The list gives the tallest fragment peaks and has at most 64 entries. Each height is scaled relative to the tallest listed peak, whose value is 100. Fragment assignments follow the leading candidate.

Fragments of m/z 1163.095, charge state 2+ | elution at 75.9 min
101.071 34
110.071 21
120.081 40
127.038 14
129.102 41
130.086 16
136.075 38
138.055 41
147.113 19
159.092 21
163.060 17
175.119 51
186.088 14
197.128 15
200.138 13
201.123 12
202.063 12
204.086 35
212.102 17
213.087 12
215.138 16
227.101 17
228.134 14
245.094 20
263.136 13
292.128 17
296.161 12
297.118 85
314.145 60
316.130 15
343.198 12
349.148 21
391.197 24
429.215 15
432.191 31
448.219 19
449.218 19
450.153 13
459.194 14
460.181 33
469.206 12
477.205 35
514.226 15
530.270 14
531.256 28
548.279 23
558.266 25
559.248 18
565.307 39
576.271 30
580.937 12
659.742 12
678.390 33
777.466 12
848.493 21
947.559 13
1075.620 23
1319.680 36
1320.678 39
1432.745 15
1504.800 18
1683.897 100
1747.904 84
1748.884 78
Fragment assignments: 101.071 a1, 120.081 imm(F), 136.075 imm(Y), 175.119 y1, 186.088 b2, 197.128 internal-VP, 200.138 internal-QV-CO, 228.134 internal-QV, 245.094 internal-PM[+15.9949], 263.136 internal-YV, 292.128 internal-QY, 297.118 b3-NH3, 314.145 b3, 316.130 internal-PM[+15.9949]A, 349.148 internal-GQY, 391.197 internal-QYV, 448.219 internal-GQYV, 459.194 b4-H2O, 460.181 b4-NH3, 477.205 b4, 548.279 y5-NH3, 558.266 b5-H2O, 559.248 b5-NH3, 565.307 y5, 576.271 b5, 678.390 y6, 777.466 y7, 848.493 y8, 947.559 y9, 1075.620 y10, 1683.897 y16-CH4SO, 1747.904 y16
Possible identities:
1. QGQYVPM[+15.9949]AVEEQVAVIFSGVR via the M+2 peak [98%]
Theoretical neutral mass: 2322.1678 Da | Matched intensity: 59% | Observed mass: 2324.175 Da (M+2 peak)

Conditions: Conditions of this sample: organism: Halichondria panicea; material: dissociated sponge cells. Digested with trypsin. Data were collected with HCD fragmentation on Q Exactive Plus.